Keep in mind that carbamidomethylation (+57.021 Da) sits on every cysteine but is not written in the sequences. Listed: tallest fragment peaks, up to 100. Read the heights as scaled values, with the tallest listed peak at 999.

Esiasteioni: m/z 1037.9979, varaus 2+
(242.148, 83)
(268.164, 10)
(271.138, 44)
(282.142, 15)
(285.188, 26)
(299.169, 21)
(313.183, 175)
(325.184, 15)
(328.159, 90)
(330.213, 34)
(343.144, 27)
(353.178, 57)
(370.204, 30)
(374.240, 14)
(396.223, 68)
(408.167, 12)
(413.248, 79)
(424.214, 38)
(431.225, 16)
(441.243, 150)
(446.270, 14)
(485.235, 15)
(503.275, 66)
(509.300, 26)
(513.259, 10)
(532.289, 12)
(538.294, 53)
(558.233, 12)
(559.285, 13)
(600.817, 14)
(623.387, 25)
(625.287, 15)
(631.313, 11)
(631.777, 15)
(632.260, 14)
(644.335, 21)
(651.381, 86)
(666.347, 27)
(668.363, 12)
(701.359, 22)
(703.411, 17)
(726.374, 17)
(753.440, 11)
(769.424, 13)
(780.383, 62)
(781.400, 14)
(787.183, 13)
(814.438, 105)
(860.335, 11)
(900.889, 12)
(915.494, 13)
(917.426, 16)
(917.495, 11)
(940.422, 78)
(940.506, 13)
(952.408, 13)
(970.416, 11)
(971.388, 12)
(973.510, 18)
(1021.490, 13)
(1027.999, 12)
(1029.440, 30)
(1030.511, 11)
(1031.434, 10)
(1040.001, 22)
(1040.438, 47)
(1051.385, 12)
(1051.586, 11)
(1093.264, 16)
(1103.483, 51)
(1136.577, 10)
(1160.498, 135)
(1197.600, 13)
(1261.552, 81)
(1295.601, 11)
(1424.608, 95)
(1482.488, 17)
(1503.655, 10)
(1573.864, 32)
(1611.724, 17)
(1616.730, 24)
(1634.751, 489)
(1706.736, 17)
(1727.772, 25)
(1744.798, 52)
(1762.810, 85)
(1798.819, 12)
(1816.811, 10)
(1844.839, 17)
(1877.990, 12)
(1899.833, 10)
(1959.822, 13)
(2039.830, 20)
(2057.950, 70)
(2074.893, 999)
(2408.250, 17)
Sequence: GIAAQPLYTGYCNYENKI - firm
Modified residues: only the fixed ones | Molecular formula: C93H139N23O29S | Calculated mass: 2073.9830 Da | Error: -0.8 ppm | Explained intensity: 48% | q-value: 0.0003 | Protein match: Beta-hexosaminidase subunit beta (Hexb, P20060) | Neutral mass: 2073.981 Da | Residues whose order the peaks leave open: G1-A3, N16-I18
Fragment annotation: 242.148 -> b3 | 271.138 -> internal AAQ | 313.183 -> b4 | 374.240 -> y3 | 413.248 -> a5 | 424.214 -> b5-NH3 | 441.243 -> b5 | 503.275 -> y4 | 538.294 -> b6 | 623.387 -> a7 | 651.381 -> b7 | 666.347 -> y5 | 780.383 -> y6 | 814.438 -> b8 | 915.494 -> b9 | 917.426 -> y15++ | 940.422 -> y7 | 1103.483 -> y8 | 1160.498 -> y9 | 1261.552 -> y10 | 1295.601 -> b12 | 1424.608 -> y11 | 1616.730 -> y13-H2O | 1634.751 -> y13 | 1744.798 -> y14-H2O | 1762.810 -> y14 | 1816.811 -> y15-NH3

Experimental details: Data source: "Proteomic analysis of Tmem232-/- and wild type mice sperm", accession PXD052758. Origin (species): Mus musculus. Experimental condition: material: sperm from caudal epididymis; time: 8 weeks old; multiplexed genotypes: Tmem232 knockout and wild type. Proteins were subjected to digestion with trypsin. The experiment used timsTOF Pro as its mass spectrometer. Peaks come from MaxQuant's processed lists, in which most multiply charged fragments are given as 1+.